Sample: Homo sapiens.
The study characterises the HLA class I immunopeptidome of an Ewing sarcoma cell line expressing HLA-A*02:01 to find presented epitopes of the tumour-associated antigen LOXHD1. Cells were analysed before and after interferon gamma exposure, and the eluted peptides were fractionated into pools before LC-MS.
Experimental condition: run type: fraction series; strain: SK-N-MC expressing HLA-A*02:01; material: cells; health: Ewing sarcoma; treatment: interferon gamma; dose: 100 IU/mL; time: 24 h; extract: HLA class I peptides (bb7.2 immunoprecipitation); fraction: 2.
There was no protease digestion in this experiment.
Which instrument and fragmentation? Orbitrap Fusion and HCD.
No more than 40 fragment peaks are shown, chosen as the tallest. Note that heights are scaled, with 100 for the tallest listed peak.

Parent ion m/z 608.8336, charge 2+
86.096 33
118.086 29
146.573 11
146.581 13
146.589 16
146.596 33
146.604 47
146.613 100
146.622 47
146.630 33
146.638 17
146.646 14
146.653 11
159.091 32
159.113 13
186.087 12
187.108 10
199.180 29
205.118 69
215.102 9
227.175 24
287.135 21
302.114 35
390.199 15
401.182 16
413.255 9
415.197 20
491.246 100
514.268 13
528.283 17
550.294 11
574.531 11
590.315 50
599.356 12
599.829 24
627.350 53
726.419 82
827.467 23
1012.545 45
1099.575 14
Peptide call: LLWDVVTGQSV
How sure: 99%
Calculated mass: 1215.6499 Da; Precursor error: +2.2 ppm; Explained intensity: 68%; From protein: WD repeat-containing protein 31 (WDR31, Q8NA23); Location: 171-181; Residues whose order the peaks leave open: G8-Q9
Assigned peaks:
86.096 33 immonium L/I
118.086 29 y(1)
146.573 11 ?
146.581 13 ?
146.589 16 ?
146.596 33 ?
146.604 47 ?
146.613 100 ?
146.622 47 ?
146.630 33 ?
146.638 17 ?
146.646 14 ?
146.653 11 ?
159.091 32 immonium W
159.113 13 ?
186.087 12 int. GQ
187.108 10 y(2)-H2O
199.180 29 a(2)
205.118 69 y(2)
215.102 9 int. DV
227.175 24 b(2)
287.135 21 int. TGQ
302.114 35 int. WD
390.199 15 y(4)
401.182 16 int. WDV
413.255 9 b(3)
415.197 20 int. LWD
491.246 100 y(5)
514.268 13 int. LWDV
528.283 17 b(4)
550.294 11 ?
574.531 11 ?
590.315 50 y(6)
599.356 12 a(5)
599.829 24 parent-H2O(2+)
627.350 53 b(5)
726.419 82 b(6)
827.467 23 b(7)
1012.545 45 b(9)
1099.575 14 b(10)